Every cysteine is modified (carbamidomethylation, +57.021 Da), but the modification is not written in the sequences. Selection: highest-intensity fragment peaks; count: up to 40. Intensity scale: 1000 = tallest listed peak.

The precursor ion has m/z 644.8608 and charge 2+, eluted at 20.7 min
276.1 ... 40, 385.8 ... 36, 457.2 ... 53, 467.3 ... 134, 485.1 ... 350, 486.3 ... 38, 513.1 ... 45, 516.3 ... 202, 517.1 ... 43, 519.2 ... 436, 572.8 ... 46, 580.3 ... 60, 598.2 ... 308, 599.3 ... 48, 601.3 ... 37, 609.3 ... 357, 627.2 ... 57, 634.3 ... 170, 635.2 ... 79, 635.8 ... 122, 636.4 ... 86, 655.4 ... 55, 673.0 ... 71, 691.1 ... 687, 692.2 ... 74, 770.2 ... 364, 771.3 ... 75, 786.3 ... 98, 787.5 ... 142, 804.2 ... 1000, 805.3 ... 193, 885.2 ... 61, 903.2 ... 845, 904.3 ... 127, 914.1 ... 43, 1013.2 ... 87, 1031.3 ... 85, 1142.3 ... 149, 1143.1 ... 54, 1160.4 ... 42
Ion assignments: y2 +EK 276.1; y5 +GSV 519.2; y6 +N(deam) 634.3; y7 +G 691.1; y8 +L 804.2; y9 +V 903.2; y10 +K 1031.3; y10^2+ 516.3; y11^2+ +I 572.8; y12^2+ +G 601.3; b5 485.1; b6 +L 598.2; b7 +G 655.4; b8 +N(deam) 770.2; b12 1142.3; y7-H2O 673.0; y8-H2O 786.3; y9-H2O 885.2; b6-H2O 580.3; a5 457.2; a7 627.2; precursor-H2O^2+ 635.8; precursor-NH3^2+ 636.4; b5 M+1 486.3; b6 M+1 599.3; y6 M+1 635.2; y7 M+1 692.2; b8 M+1 771.3; y8 M+1 805.3; y9 M+1 904.3
Possible identities:
  SGIKVLGN(deam)GSVEK - almost certain
Calculated monoisotopic mass: 1287.7034 Da; Precursor mass error: +2.8 ppm; Explained intensity: 86%; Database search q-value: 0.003; Protein match: Large ribosomal subunit protein uL15 (rplO, A0A2T5IP64); Protein positions: 107-119; Protein's organism: Trichococcus patagoniensis; Neutral mass: 1287.707 Da

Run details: Taxon: Trichococcus patagoniensis. The protein sample was treated with trypsin for digestion. Measured on LTQ Orbitrap (CID). MS2 resolution: low (0.5 m/z tolerance).